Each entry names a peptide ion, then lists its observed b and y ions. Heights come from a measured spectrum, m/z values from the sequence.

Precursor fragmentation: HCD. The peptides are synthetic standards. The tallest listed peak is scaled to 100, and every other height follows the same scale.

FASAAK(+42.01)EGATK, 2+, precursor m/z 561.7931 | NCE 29
147.113 9 y1
219.113 54 b2
248.160 8 y2
306.145 14 b3
319.198 4 y3
373.706 14 y7++
376.219 15 y4
377.182 4 b4
409.224 6 y8++
448.219 2 b5
452.740 14 y9++
488.259 7 y10++
505.262 21 y5
618.325 1 b6
675.367 34 y6
746.404 59 y7
817.441 29 y8
904.473 100 y9
975.511 18 y10

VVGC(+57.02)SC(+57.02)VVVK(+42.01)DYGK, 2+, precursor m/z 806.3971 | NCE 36
147.113 11 y1
199.144 65 b2
204.134 38 y2
256.166 13 b3
367.198 72 y3
416.196 6 b4
482.225 60 y4
652.330 100 y5
663.259 18 b6
751.398 90 y6
762.327 17 b7
850.467 76 y7
949.535 33 y8
1109.566 17 y9
1196.598 28 y10
1413.650 23 y12

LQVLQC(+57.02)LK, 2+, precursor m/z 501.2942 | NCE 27
147.113 3 y1
242.150 58 b2
260.197 1 y2
331.189 1 y5++
341.218 13 b3
420.228 8 y3
444.752 3 y7++
454.302 1 b4
548.286 12 y4
661.370 38 y5
760.439 100 y6
888.497 7 y7

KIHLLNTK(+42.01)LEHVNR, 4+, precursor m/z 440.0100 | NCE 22
246.668 3 b4++
263.148 3 y4++
289.162 3 y2
303.210 18 b5++
346.861 6 y8+++
360.232 5 b6++
379.245 13 b3
384.212 6 y6++
384.876 2 y9+++
388.230 6 y3
410.756 3 b7++
422.570 4 y10+++
460.265 6 y11+++
469.264 17 y7++
492.329 14 b4
495.808 1 b8++
505.951 7 y12+++
519.788 23 y8++
525.289 7 y4
543.646 11 y13+++
576.810 100 y9++
605.413 3 b5
633.352 15 y10++
654.332 4 y5
689.894 3 y11++
767.416 4 y6

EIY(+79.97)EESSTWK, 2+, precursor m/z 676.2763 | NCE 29
147.113 40 y1
243.134 15 b2
333.192 41 y2
434.240 25 y3
521.272 34 y4
608.304 83 y5
611.755 16 y9++
737.346 68 y6
866.389 73 y7
1109.419 100 y8

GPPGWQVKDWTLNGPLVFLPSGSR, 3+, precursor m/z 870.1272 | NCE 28
155.081 17 b2
175.119 3 y1
252.134 7 b3
309.156 5 b4
319.172 2 y3
382.208 2 y7++
406.204 2 y4
495.235 10 b5
503.257 77 y5
536.811 16 y10++
565.322 3 y11++
616.341 36 y6
623.294 8 b6
626.809 1 b11++
683.351 3 b12++
722.362 14 b7
740.373 6 b13++
763.410 100 y7
768.883 5 b14++
817.410 3 b15++
850.457 4 b8
862.478 42 y8
873.952 4 b16++
923.486 3 b17++
944.010 4 y17++
965.484 4 b9
975.562 10 y9
993.544 4 y18++
997.020 1 b18++
1072.615 30 y10
1129.636 28 y11
1150.613 2 y20++
1151.563 4 b10
1179.124 4 y21++
1227.650 20 y22++
1243.679 22 y12
1252.611 7 b11
1356.763 4 y13
1365.695 8 b12
1479.738 5 b13
1536.759 7 b14
1758.917 2 y16

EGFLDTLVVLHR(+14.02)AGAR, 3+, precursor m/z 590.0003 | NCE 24
187.071 6 b2
334.140 12 b3
341.199 2 y6++
397.741 6 y7++
447.275 12 y8++
496.809 24 y9++
553.351 23 y10++
562.251 2 b5
603.875 48 y11++
661.389 100 y12++
717.931 52 y13++
791.465 10 y14++
819.976 7 y15++

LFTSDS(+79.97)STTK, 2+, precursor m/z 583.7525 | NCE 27
147.113 45 y1
248.160 14 y2
261.160 100 b2
349.208 13 y3
362.207 12 b3
436.240 10 y4
453.676 27 y8++
527.210 80 y9++
805.298 39 y7
906.345 95 y8
1053.414 38 y9

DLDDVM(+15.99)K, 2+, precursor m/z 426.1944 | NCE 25
147.113 4 y1
229.118 24 b2
294.148 9 y2
344.145 3 b3
368.681 4 y6++
393.217 8 y3
508.244 15 y4
623.271 100 y5
736.355 1 y6

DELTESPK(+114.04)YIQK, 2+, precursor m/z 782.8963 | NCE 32
147.113 7 y1
245.077 100 b2
275.171 10 y2
358.161 20 b3
388.255 11 y3
445.758 11 y6++
459.209 14 b4
489.274 6 y7++
551.319 22 y4
588.251 2 b5
604.320 3 y9++
660.862 1 y10++
675.283 1 b6
793.457 7 y5
890.509 68 y6
977.541 55 y7
1106.584 31 y8
1207.632 36 y9
1320.716 6 y10

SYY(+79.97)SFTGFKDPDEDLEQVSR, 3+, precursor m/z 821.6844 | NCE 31
175.119 11 y1
251.103 32 b2
489.278 18 y4
494.132 40 b3
594.281 16 y10++
618.321 39 y5
731.405 32 y6
789.376 13 y13++
817.886 32 y14++
846.432 16 y7
868.410 39 y15++
941.945 16 y16++
975.474 14 y8
985.461 39 y17++
1090.501 13 y9
1106.975 83 y18++
1187.554 100 y10
1302.581 35 y11

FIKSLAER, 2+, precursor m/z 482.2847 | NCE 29
175.119 8 y1
261.160 9 b2
304.162 2 y2
352.208 45 y6++
375.199 7 y3
408.751 10 y7++
476.287 3 b4
488.283 12 y4
575.315 73 y5
703.410 100 y6
816.494 6 y7

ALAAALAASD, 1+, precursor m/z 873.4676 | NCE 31
185.128 14 b2
221.077 6 y2
256.166 46 b3
292.114 5 y3
327.203 77 b4
398.240 100 b5
476.235 4 y5
511.324 48 b6
582.361 27 b7
653.398 6 b8

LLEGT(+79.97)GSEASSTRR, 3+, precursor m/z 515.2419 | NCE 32
175.119 25 y1
227.175 60 b2
303.670 4 y5++
339.188 17 y6++
403.709 9 y7++
447.225 18 y8++
475.736 100 y9++
594.754 18 y11++
606.332 8 y5
651.275 15 b6
659.275 41 y12++
677.369 7 y6
715.817 34 y13++